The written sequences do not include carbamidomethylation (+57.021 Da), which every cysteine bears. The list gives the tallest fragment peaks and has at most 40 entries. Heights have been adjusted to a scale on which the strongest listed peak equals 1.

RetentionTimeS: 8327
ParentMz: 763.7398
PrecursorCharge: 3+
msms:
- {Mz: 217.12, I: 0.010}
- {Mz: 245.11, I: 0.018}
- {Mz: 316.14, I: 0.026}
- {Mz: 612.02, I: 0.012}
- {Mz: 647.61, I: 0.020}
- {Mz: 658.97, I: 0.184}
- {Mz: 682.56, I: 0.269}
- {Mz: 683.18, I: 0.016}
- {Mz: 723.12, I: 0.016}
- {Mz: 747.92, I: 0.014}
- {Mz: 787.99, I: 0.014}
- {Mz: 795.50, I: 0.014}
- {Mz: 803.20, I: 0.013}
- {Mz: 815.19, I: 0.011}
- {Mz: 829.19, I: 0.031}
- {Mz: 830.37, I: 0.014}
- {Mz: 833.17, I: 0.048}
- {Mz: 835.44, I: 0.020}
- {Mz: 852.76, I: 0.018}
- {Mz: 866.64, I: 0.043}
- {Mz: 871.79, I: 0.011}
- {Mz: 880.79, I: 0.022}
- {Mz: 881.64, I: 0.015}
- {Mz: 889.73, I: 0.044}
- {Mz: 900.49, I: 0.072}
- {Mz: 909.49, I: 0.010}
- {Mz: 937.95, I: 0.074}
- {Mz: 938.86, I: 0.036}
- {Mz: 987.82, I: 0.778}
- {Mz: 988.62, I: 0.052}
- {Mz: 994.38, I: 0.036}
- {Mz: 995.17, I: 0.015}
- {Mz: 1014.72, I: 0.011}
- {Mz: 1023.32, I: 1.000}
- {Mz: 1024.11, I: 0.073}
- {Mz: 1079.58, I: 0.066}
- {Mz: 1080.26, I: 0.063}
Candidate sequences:
1) MIAPVLEELAADYEGKADILK [0.90]
Mods: none; Chemical formula: C103H169N23O33S; Monoisotopic mass: 2288.1974 Da; Share of listed intensity explained: 76%; Backbone bonds with an ion: 5 of 20; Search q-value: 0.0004; Neutral mass: 2288.198 Da; Order not shown by the fragments: P4-V5, E7-K21
Peak labels:
316.14 → b3
658.97 → y18+++
682.56 → y19+++
833.17 → y15++
889.73 → y16++
987.82 → y18++
1023.32 → y19++
1079.58 → y20++

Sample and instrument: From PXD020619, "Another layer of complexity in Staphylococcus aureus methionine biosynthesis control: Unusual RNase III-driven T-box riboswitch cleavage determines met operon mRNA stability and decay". Sample species: Staphylococcus aureus subsp. aureus str. Newman. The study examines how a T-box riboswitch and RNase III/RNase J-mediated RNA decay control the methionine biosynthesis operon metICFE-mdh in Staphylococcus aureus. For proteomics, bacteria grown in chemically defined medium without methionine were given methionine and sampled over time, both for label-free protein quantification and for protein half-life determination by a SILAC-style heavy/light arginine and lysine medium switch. Enzymatic digestion was performed using trypsin. The peptide ions were fragmented by CID. Fragments were measured at unit resolution, so match them within 0.5 m/z.